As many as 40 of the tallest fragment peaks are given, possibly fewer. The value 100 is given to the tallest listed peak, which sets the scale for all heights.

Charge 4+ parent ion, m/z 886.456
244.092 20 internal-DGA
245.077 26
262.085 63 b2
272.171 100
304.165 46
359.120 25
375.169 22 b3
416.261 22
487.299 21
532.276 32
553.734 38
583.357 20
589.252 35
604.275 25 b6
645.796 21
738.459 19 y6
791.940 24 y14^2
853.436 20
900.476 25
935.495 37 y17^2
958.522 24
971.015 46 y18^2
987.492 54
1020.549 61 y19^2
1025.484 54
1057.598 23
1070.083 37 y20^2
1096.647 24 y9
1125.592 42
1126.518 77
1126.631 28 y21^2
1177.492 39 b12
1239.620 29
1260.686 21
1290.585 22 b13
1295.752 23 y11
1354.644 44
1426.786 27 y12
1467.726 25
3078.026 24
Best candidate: NM(+15.99)ITGAAQMDGAILVVAATDGVMAQTKEHILLSR as its M+1 isotope, probability 90%
Molecular formula: C150H257N43O49S3
Calculated monoisotopic mass: 3540.8102 Da
Backbone bonds with an ion: 14 of 33
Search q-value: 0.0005
Source protein: Elongation factor Tu (tuf, C7GG86)
Protein's organism: Roseburia intestinalis
Precursor neutral mass: 3541.795 Da (M+1 peak)
Stretches of unproven order: N1-M2, T4-A6, A7-A12, A18-D20, G21-V22, A24-Q25, T26-E28, H29-R34

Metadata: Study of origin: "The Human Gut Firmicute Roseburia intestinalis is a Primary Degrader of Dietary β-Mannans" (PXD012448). In terms of species, the sample is from Roseburia intestinalis L1-82. Conditions of this sample: strain: L1-82; genome: PRJNA30005; medium: YCFA with 0.5% glucose; time: mid-exponential phase. Protease used: trypsin. Fragmentation: HCD; instrument: Q Exactive.